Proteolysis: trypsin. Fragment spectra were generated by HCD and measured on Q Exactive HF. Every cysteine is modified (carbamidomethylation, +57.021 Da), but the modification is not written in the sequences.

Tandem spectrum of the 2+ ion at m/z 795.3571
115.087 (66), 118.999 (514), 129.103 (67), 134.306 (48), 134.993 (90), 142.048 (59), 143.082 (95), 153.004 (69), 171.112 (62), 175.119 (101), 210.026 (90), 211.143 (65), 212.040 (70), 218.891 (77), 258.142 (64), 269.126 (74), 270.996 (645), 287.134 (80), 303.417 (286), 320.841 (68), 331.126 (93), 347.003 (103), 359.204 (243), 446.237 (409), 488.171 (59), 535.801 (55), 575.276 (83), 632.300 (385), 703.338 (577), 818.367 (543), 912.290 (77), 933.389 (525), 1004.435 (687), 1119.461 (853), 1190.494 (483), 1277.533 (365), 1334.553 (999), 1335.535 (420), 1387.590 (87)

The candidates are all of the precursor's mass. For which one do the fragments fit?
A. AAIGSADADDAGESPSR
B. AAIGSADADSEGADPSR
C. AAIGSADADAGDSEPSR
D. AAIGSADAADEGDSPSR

A
Matches (b and y ions) = 14 for A, 10 for B, 11 for C and 10 for D.

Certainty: very high
Peak assignments: 175.119 is y1; 359.204 is y3; 446.237 is y4; 575.276 is y5; 632.300 is y6; 703.338 is y7; 818.367 is y8; 933.389 is y9; 1004.435 is y10; 1119.461 is y11; 1190.494 is y12; 1277.533 is y13; 1334.553 is y14; 143.082 is b2; 115.087 is a2; 171.112 is int IG; 331.126 is int GSAD